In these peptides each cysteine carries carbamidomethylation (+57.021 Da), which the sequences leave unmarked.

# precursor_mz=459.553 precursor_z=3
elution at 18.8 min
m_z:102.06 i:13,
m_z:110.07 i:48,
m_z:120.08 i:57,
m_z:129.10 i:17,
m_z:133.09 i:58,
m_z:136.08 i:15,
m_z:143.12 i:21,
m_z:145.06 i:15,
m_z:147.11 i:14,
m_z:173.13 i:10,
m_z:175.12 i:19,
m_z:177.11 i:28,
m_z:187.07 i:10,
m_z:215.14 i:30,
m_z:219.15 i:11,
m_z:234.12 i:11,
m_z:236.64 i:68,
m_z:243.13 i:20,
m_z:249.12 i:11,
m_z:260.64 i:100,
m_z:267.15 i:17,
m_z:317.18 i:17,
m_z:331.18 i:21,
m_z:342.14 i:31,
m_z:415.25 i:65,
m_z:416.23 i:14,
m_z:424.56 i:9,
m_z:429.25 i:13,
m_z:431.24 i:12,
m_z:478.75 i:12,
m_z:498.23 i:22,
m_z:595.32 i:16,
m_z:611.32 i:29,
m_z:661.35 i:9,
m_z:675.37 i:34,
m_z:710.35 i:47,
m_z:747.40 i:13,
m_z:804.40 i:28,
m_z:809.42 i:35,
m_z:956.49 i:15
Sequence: SGEFFVDEYKR (99%)
Bonds covered: 6 of 10
From protein: Methyl-accepting chemotaxis protein (VC_0098, Q9KVP3)
Neutral mass: 1375.637 Da
Annotation:
m_z:102.06 i:13 label:imm. E,
m_z:110.07 i:48 label:?,
m_z:120.08 i:57 label:imm. F,
m_z:129.10 i:17 label:?,
m_z:133.09 i:58 label:?,
m_z:136.08 i:15 label:imm. Y,
m_z:143.12 i:21 label:?,
m_z:145.06 i:15 label:b2,
m_z:147.11 i:14 label:?,
m_z:173.13 i:10 label:?,
m_z:175.12 i:19 label:y1,
m_z:177.11 i:28 label:?,
m_z:187.07 i:10 label:?,
m_z:215.14 i:30 label:?,
m_z:219.15 i:11 label:?,
m_z:234.12 i:11 label:?,
m_z:236.64 i:68 label:?,
m_z:243.13 i:20 label:?,
m_z:249.12 i:11 label:?,
m_z:260.64 i:100 label:?,
m_z:267.15 i:17 label:?,
m_z:317.18 i:17 label:?,
m_z:331.18 i:21 label:?,
m_z:342.14 i:31 label:?,
m_z:415.25 i:65 label:?,
m_z:416.23 i:14 label:?,
m_z:424.56 i:9 label:?,
m_z:429.25 i:13 label:?,
m_z:431.24 i:12 label:?,
m_z:478.75 i:12 label:y7++,
m_z:498.23 i:22 label:?,
m_z:595.32 i:16 label:y4,
m_z:611.32 i:29 label:?,
m_z:661.35 i:9 label:?,
m_z:675.37 i:34 label:?,
m_z:710.35 i:47 label:y5,
m_z:747.40 i:13 label:?,
m_z:804.40 i:28 label:?,
m_z:809.42 i:35 label:y6,
m_z:956.49 i:15 label:y7

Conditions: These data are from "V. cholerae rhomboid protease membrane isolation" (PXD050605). The sample material stems from Vibrio cholerae O1 biovar El Tor str. N16961. Experimental condition: strain: N16961; material: membrane fraction; fraction: gel band 10. Enzyme used for proteolysis: trypsin. Spectra from Orbitrap Fusion Lumos.